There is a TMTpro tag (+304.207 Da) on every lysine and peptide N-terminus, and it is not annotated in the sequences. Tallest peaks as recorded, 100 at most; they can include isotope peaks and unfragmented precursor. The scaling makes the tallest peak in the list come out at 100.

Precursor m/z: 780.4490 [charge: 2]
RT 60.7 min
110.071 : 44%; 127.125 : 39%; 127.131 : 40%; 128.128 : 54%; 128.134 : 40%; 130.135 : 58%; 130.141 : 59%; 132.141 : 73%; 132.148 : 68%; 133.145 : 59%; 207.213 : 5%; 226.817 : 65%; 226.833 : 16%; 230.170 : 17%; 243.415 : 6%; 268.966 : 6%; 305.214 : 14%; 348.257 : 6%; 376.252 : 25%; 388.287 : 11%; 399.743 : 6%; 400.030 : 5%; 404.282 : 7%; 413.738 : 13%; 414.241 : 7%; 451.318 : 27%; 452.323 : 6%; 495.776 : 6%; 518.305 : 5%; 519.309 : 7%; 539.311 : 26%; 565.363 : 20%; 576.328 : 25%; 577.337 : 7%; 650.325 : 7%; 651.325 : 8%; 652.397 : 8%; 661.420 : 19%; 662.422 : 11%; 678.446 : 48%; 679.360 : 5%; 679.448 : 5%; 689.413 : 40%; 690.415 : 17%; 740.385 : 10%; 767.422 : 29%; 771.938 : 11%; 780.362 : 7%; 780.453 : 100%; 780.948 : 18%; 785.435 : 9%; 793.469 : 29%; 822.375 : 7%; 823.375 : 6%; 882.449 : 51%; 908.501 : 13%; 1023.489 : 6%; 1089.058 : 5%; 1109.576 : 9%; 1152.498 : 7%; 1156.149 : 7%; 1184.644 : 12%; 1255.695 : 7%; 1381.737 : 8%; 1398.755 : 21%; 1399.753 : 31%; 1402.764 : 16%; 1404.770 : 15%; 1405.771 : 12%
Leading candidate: AYIDN[Deamidated]LNK
Posterior probability: 0.85
Runners-up: AYLDN[Deamidated]LNK [0.10]
PTMs: deamidation on N5 | Error: -1.1 ppm | Backbone bonds with an ion: 7 of 7 | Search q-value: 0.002 | Precursor neutral mass: 1558.883 Da | Residues whose order the peaks leave open: none
Peak annotations, taking the likeliest candidate: 127.125: tag reporter; 127.131: tag reporter; 128.128: tag reporter; 128.134: tag reporter; 130.135: tag reporter; 130.141: tag reporter; 132.141: tag reporter; 132.148: tag reporter; 133.145: tag reporter; 305.214: tag ion; 348.257: a1; 376.252: b1; 451.318: y1; 452.323: y1 isotope; 539.311: b2; 565.363: y2; 652.397: b3; 661.420: y3-NH3; 662.422: y3-NH3 isotope; 678.446: y3; 679.448: y3 isotope; 767.422: b4; 771.938: p-NH3 2+; 793.469: y4; 882.449: b5; 908.501: y5; 1109.576: b7; 1184.644: y7

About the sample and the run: The protease used was trypsin. What were the spectra measured on? Orbitrap Fusion Lumos.